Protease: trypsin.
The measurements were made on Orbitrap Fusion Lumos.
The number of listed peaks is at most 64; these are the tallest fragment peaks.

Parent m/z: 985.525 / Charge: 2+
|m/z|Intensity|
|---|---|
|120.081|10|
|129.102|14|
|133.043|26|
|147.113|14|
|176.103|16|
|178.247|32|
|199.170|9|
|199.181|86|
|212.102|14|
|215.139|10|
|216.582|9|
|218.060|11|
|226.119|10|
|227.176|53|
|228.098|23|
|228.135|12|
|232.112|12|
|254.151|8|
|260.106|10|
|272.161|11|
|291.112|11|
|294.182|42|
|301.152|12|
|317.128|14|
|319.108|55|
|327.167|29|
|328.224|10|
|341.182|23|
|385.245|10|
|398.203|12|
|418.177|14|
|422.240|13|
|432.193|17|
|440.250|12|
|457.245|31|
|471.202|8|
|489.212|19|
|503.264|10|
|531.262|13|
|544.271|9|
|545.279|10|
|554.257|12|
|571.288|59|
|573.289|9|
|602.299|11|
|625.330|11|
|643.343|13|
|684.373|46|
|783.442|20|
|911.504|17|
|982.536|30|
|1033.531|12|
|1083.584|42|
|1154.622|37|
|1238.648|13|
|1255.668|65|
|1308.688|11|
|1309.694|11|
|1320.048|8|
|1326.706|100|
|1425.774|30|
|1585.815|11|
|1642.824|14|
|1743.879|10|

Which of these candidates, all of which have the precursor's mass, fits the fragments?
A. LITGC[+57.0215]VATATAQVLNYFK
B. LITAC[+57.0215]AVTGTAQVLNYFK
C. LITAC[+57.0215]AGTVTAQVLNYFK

Answer: A

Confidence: very strong, 99%
Peaks accounted for:
y1 147.113
y2 294.182
y3 457.245
y4 571.288
y5 684.373
y6 783.442
y7 911.504
y8 982.536
y9 1083.584
y10 1154.622
y11 1255.668
y12 1326.706
y13 1425.774
y14 1585.815
y15 1642.824
y16 1743.879
b2 227.176
b3 328.224
b4 385.245
b5 545.279
y1-H2O 129.102
y4-NH3 554.257
y11-NH3 1238.648
y12-H2O 1308.688
a2 199.181
int(IT) 215.139
int(GC[+57.0215]) 218.060
int(QV) 228.135
int(C[+57.0215]V-CO) 232.112
int(ITG-H2O) 254.151
int(C[+57.0215]V) 260.106
int(ITG) 272.161
int(TAQ) 301.152
int(GC[+57.0215]V) 317.128
int(TGC[+57.0215]) 319.108
int(TGC[+57.0215]V) 418.177
int(ITGC[+57.0215]) 432.193
imm. F 120.081
imm. C(cam) 133.043
y12-H2O isotope 1309.694